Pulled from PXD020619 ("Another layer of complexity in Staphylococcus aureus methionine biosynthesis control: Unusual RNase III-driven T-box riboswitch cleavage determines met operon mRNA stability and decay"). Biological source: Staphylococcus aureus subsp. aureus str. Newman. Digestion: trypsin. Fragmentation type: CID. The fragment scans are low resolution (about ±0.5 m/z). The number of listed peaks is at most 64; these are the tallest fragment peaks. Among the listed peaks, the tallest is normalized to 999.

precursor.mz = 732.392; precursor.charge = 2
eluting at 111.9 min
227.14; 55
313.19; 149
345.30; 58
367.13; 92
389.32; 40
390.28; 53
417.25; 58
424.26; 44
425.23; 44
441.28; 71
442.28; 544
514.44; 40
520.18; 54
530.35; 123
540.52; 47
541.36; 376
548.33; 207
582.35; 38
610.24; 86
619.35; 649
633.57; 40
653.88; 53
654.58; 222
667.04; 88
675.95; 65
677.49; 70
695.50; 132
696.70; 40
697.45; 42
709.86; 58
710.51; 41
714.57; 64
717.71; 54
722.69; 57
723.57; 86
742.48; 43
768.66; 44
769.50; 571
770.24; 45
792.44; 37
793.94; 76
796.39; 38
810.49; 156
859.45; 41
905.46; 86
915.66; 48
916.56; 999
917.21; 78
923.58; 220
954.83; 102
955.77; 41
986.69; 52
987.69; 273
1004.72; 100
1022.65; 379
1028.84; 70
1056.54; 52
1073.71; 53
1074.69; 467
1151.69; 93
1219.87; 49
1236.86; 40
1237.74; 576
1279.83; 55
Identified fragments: 313.19 y2 +QR(+10) | 442.28 y3 +E | 541.36 y4 +V | 654.58 y5 +L | 769.50 y6 +D | 916.56 y7 +F | 987.69 y8 +A | 1074.69 y9 +S | 1237.74 y10 +Y | 619.35 y10++ | 675.95 y11++ +L | 227.14 b2 +IL | 390.28 b3 +Y | 548.33 b5 +SA | 695.50 b6 +F | 810.49 b7 +D | 923.58 b8 +L | 1022.65 b9 +V | 1151.69 b10 +E | 1279.83 b11 +Q | 424.26 y3-H2O | 425.23 y3-NH3 | 1056.54 y9-H2O | 667.04 y11-H2O++ | 530.35 b5-H2O | 677.49 b6-H2O | 792.44 b7-H2O | 905.46 b8-H2O | 1004.72 b9-H2O | 723.57 prec-H2O++ | 696.70 b6 isotope
Sequence: ILYSAFDLVEQR(+10) (0.99)
Formula: C61[13C]6H104N12[15N]4O20; Cleavages seen: 11 of 11; Protein: Small ribosomal subunit protein uS7 (rpsG, A6QEJ8); Residues: 42-53; Protein's organism: Staphylococcus aureus; Measured neutral mass: 1462.769 Da; Order taken from the database: none